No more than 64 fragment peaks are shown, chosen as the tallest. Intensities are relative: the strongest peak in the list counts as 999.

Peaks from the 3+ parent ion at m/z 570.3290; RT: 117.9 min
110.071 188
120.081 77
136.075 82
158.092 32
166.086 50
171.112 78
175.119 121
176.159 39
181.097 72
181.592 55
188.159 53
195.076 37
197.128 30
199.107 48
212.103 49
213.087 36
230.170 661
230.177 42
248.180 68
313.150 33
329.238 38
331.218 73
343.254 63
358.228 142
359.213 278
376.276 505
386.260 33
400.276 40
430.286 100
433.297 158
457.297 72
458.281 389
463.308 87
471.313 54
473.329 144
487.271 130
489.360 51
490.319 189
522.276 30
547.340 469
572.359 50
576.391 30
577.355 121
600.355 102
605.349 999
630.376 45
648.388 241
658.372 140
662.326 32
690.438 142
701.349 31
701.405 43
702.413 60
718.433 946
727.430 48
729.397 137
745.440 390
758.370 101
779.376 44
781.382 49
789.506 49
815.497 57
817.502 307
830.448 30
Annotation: 120.081 (imm F), 171.112 (PT-28 internal), 181.097 (PT-18 internal), 199.107 (PT internal), 230.170 (tag ion), 313.150 (PTGG internal), 331.218 (a1), 359.213 (b1), 376.276 (y1), 430.286 (a2), 433.297 (y2), 458.281 (b2), 487.271 (y8-18^2), 490.319 (y3), 547.340 (y4), 577.355 (a3), 605.349 (b3), 630.376 (y5-18), 648.388 (y5), 690.438 (a4), 718.433 (b4), 727.430 (y6-18), 745.440 (y6), 789.506 (a5), 817.502 (b5)
Proposed sequence: [TMT6plex]-EVFLVM[Oxidation]PTGGGK[TMT6plex]
How sure: 0.99
Runners-up: n/a
Mods: a TMT 6/10/11-plex tag on the N-terminus, oxidation on M6 and a TMT 6/10/11-plex tag on K12 | Error: +1.0 ppm | Intensity explained: 72% | Cleavages seen: 11 of 11 | Measured neutral mass: 1707.965 Da

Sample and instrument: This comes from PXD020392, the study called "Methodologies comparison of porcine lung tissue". Species of origin: Sus scrofa domesticus. Recorded for this sample: material: lung tissue; tmt mix: control and hydrogen sulfide inhalation lung samples; fraction: fraction 4. Protease used: trypsin. Run on Orbitrap Fusion Lumos, fragmented with HCD.